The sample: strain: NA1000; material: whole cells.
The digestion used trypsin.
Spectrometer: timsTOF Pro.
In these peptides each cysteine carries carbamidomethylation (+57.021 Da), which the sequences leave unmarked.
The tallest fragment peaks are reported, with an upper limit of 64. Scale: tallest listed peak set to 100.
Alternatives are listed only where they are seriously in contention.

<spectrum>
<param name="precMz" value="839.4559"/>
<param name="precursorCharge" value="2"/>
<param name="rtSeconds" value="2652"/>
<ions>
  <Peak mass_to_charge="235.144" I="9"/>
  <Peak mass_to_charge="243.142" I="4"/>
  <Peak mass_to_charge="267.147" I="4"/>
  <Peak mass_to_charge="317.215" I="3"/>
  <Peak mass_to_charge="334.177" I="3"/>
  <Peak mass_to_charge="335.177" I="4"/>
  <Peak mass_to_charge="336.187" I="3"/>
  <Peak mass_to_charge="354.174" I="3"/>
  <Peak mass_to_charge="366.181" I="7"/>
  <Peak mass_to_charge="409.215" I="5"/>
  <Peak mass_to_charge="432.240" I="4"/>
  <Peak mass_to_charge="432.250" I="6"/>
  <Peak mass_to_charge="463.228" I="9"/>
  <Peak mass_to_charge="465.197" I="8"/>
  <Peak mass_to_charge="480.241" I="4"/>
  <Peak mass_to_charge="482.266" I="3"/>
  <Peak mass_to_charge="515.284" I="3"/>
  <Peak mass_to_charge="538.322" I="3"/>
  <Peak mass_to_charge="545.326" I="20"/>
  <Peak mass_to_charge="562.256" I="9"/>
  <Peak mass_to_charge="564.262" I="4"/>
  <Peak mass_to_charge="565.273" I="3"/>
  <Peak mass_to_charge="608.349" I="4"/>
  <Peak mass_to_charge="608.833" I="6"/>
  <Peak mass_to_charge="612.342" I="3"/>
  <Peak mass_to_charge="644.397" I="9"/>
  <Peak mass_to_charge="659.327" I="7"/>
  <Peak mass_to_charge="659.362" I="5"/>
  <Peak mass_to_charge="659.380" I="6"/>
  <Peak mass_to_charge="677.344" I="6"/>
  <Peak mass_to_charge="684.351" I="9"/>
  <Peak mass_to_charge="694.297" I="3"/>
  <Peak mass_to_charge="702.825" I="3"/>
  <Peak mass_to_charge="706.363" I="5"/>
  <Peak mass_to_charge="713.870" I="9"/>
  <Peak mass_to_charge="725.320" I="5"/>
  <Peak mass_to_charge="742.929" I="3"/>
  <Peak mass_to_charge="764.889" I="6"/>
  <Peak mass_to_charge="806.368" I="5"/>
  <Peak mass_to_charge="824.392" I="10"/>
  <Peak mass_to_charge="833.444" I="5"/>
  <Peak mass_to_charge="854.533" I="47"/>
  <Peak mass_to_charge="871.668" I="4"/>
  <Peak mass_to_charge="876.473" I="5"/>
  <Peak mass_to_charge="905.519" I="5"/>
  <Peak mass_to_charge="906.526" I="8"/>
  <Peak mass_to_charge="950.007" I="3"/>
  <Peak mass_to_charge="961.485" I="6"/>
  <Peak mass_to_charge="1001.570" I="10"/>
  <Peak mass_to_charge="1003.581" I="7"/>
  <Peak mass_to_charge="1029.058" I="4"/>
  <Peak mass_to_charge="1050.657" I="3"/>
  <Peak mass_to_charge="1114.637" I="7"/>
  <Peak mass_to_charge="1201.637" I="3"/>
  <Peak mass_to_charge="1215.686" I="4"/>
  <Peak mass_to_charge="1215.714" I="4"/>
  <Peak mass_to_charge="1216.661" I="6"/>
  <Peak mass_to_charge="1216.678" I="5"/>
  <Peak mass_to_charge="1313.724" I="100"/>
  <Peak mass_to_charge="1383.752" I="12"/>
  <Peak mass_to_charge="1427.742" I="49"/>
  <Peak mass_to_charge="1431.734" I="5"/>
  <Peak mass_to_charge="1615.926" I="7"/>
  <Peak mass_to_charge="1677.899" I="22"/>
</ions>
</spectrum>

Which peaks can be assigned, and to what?
317.215 -> y3+ | 432.250 -> y4+ | 545.326 -> y5+ | 644.397 -> y6+ | 854.533 -> y8+ | 1001.570 -> y9+ | 1114.637 -> y10+ | 1215.714 -> y11+ | 608.349 -> y11++ | 334.177 -> b3+ | 463.228 -> b4+ | 564.262 -> b5+ | 677.344 -> b6+ | 824.392 -> b7+ | 1050.657 -> y10-CH4SO+ | 806.368 -> b7-H2O+ | 235.144 -> a2+ | 1677.899 -> parent+ | 538.322 -> internal PLVLD

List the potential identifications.
YVAETLM(ox)PLVLDLGK [confident, 99%]